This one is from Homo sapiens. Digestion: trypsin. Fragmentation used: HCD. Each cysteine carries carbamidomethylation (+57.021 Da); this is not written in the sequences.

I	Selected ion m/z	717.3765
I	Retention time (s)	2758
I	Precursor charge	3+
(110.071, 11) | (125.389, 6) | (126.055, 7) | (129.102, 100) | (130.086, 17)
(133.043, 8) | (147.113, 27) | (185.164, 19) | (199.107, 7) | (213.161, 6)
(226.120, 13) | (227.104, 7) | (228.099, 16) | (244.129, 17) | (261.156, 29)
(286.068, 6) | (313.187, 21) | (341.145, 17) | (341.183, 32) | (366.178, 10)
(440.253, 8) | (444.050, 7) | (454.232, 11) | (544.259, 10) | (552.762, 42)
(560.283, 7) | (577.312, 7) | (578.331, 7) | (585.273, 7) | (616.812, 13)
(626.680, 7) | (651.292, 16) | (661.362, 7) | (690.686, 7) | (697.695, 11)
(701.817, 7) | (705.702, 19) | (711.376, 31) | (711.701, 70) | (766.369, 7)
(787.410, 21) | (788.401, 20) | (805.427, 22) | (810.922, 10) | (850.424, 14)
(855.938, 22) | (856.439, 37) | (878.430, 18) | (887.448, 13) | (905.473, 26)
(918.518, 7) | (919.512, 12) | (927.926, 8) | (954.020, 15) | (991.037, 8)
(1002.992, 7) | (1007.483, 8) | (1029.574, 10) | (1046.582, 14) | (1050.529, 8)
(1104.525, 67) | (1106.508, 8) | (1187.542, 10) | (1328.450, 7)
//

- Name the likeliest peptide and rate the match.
  1) (ac)-QGIVHLDLKPENIMCVNK, probability 99%

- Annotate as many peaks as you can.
  147.113 y1, 261.156 y2, 651.292 y5, 878.430 y7, 1007.483 y8, 1104.525 y9, 552.762 y9++, 616.812 y10++, 787.410 y13++, 855.938 y14++, 905.473 y15++, 228.099 b2, 341.183 b3, 440.253 b4, 577.312 b5, 805.427 b7, 918.518 b8, 1046.582 b9, 129.102 y1-H2O, 130.086 y1-NH3, 244.129 y2-NH3, 544.259 y9-NH3++, 560.283 b5-NH3, 788.401 b7-NH3, 1029.574 b9-NH3, 887.448 b15-NH3++, 313.187 a3, 711.376 p-H2O+++, 711.701 p-NH3+++, 185.164 int. IV-CO, 199.107 int. PE-CO, 213.161 int. IV, 227.104 int. PE, 341.145 int. PEN, 366.178 int. HLD, 454.232 int. PENI, 585.273 int. PENIM, 110.071 imm H, 133.043 imm C(cam), 856.439 y14++ isotope

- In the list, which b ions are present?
  b2, b3, b4, b5, b7, b8 and b9.

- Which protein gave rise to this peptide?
  Myosin light chain kinase, smooth muscle (MYLK, Q15746), residues 1579 to 1596.